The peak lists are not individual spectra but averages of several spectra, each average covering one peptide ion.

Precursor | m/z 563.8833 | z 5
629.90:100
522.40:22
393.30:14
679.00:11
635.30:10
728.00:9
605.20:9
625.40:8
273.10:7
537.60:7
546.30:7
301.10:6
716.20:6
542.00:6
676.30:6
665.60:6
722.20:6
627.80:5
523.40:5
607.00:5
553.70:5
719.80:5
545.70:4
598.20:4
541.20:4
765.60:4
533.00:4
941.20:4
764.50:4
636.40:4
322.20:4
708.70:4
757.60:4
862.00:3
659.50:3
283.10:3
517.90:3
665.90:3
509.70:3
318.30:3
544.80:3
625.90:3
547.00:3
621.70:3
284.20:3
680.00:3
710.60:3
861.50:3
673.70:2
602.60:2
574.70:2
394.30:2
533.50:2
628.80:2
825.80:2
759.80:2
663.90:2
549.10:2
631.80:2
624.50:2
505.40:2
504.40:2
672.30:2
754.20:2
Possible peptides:
1) NWVM[Oxidation]IPHVTHFDKTDITELEAFR - 0.99
Modified residues: oxidation on M4
Chemical formula: C128H191N33O37S
Theoretical neutral mass: 2814.3799 Da
Explained intensity: 24%
From protein: Dihydrolipoyllysine-residue acetyltransferase component of pyruvate dehydrogenase complex (aceF, P06959)
Position in protein: 419-441
Taxon: Escherichia coli
Ions assigned:
629.90:100 ?
522.40:22 y4
393.30:14 y3
679.00:11 b17-18^3 or b17-17^3
635.30:10 y5
728.00:9 b18^3
605.20:9 ?
625.40:8 ?
273.10:7 ?
537.60:7 ?
546.30:7 ?
301.10:6 b2
716.20:6 ?
542.00:6 ?
676.30:6 ?
665.60:6 ?
722.20:6 ?
627.80:5 ?
523.40:5 y4 iso1
607.00:5 ?
553.70:5 ?
719.80:5 ?
545.70:4 ?
598.20:4 ?
541.20:4 ?
765.60:4 ?
533.00:4 ?
941.20:4 ?
764.50:4 y6
636.40:4 y5 iso1
322.20:4 y2
708.70:4 ?
757.60:4 ?
862.00:3 ?
659.50:3 ?
283.10:3 ?
517.90:3 ?
665.90:3 ?
509.70:3 ?
318.30:3 ?
544.80:3 ?
625.90:3 ?
547.00:3 ?
621.70:3 ?
284.20:3 ?
680.00:3 ?
710.60:3 ?
861.50:3 ?
673.70:2 ?
602.60:2 ?
574.70:2 ?
394.30:2 y3 iso1
533.50:2 ?
628.80:2 ?
825.80:2 ?
759.80:2 ?
663.90:2 ?
549.10:2 ?
631.80:2 ?
624.50:2 ?
505.40:2 ?
504.40:2 ?
672.30:2 ?
754.20:2 ?

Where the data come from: Sample from Escherichia coli. The fragments were produced by CID. Low-resolution MS/MS; allow 0.5 m/z on fragment masses.